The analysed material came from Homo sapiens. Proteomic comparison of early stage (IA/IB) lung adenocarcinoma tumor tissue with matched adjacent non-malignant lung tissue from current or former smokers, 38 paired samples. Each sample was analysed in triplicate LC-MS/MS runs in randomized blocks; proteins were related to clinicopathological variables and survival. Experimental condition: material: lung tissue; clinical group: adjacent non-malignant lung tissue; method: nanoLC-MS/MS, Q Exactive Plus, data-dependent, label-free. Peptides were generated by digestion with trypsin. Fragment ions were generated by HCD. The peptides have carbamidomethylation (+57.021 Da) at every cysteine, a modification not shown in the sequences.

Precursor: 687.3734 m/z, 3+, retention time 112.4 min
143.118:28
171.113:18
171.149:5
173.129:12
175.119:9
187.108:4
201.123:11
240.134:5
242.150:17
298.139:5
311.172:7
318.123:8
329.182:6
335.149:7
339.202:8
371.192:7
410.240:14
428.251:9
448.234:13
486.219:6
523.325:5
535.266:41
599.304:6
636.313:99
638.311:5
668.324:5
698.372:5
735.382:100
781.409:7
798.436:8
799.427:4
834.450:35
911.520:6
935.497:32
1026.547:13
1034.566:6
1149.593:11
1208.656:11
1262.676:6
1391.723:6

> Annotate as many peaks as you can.
735.38 [y6], 636.31 [y5], 535.27 [y4], 834.45 [y7], 935.50 [y8], 143.12 [a2], 171.11 [b2], 242.15 [b3], 410.24 [b5-H2O], 1026.55 [b10], 448.23 [y3], 173.13 [VT-CO internal], 1208.66 [b12-H2O], 201.12 [VT internal], 1149.59 [y10], 428.25 [b5], 175.12 [y1], 318.12 [y2-NH3], 798.44 [b8], 311.17 [b4-H2O], 781.41 [b8-NH3], 335.15 [y2], 371.19 [LQE internal], 1034.57 [y9], 911.52 [b9], 329.18 [b4], 1262.68 [y11], 486.22 [QELN[Deamidated] internal], 1391.72 [y12], 523.33 [b6-H2O], 187.11 [SV internal]

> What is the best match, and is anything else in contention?
1) GIASVLQELN[Deamidated]VTVVTSLCR, probability 0.99

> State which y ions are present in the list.
y1, y2, y3, y4, y5, y6, y7, y8, y9, y10, y11 and y12.

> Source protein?
Neutrophil elastase (ELANE, P08246), residues 164 to 182.

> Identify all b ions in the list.
b2, b3, b4, b5, b8, b9 and b10.